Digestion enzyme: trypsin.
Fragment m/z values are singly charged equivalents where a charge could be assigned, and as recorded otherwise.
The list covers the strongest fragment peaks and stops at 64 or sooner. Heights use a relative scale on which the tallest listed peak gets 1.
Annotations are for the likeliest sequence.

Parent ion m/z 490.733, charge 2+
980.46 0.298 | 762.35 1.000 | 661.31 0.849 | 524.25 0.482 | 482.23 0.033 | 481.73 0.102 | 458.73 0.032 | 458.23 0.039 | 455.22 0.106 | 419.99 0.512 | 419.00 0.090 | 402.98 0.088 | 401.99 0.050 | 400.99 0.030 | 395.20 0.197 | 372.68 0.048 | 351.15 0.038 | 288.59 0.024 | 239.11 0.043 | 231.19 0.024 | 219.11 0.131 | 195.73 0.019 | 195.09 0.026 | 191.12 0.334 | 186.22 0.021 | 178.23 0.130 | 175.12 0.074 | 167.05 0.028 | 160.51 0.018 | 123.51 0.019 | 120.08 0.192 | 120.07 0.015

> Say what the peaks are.
175.12 → y1+ +R
395.20 → y3+ +YG
524.25 → y4+ +E
661.31 → y5+ +H
762.35 → y6+ +T
455.22 → y7++ +F
219.11 → b2+ +AF
372.68 → y6-H2O++
191.12 → a2+
481.73 → prec-H2O++
980.46 → prec+
239.11 → int(TH)
120.08 → imm F

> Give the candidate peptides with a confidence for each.
AFTHEYGR (confident)